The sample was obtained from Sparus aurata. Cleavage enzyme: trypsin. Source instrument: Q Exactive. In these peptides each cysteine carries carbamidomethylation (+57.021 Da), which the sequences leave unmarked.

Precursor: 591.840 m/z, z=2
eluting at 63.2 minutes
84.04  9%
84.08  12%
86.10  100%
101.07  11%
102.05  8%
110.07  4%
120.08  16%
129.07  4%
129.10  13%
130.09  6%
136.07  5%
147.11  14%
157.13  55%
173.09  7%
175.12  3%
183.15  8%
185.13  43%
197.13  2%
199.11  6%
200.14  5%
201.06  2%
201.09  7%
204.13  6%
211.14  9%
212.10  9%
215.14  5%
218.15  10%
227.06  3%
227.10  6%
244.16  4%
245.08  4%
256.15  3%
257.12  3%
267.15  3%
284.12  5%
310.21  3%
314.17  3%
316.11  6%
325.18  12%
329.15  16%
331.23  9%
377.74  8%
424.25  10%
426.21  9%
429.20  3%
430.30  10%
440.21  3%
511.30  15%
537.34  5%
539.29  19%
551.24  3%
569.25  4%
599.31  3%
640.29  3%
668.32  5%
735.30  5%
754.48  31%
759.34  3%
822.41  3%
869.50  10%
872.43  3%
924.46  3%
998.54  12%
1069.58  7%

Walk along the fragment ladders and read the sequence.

Precursor m/z 591.840, charge 2+, neutral mass 1181.665 Da.

y series, C-terminal end first, starting from the mass of water plus a proton (19.018):
y1 147.11: +128.09 = K
y2 218.15: +71.04 = A
y3 331.23: +113.08 = L/I
y4 430.30: +99.07 = V
y ion 754.48: +324.18 = a gap of unknown composition
y ion 869.50: +115.02 = D
y ion 998.54: +129.04 = E
y ion 1069.58: +71.04 = A
The gap from the last y ion to the whole peptide (MH+) is 113.09, which corresponds to L/I

b series, read from the N-terminus, beginning at a proton (1.007):
b2 185.13: +184.12 = a gap that may be A + L/I (this step gives no order)
b3 314.17: +129.04 = E
b4 429.20: +115.03 = D
b6 640.29: +211.09 = a gap that may be N + P (this step gives no order)

Given the precursor mass, the b ion at 640.29 and the y ion at 430.30 break bonds that are 113.09 apart: L/I

Sequence with mass gaps: LAED[211.09]LVLAK. L stands for leucine or isoleucine, which have the same mass.

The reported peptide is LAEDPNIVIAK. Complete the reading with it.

- PN: calculated 211.096, observed 211.09
Its calculated mass is 1181.666 Da, and the precursor gives 1181.665.

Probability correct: 99%
Fragment annotation: y1 at 147.11, y2 at 218.15, y3 at 331.23, y4 at 430.30, y7 at 754.48, y7++ at 377.74, y8 at 869.50, y9 at 998.54, y10 at 1069.58, b2 at 185.13, b3 at 314.17, b4 at 429.20, b6 at 640.29, y1-H2O at 129.10, y1-NH3 at 130.09, y2-H2O at 200.14, a2 at 157.13, int AE-CO at 173.09, int AE at 201.09, int PN at 212.10, int ED-H2O at 227.06, int ED at 245.08, int AED at 316.11, int PNI at 325.18, int PNIV at 424.25, int DPNI at 440.21, int PNIVI at 537.34, E-H2O immonium at 84.04, K-NH3 immonium at 84.08, L/I immonium at 86.10, E immonium at 102.05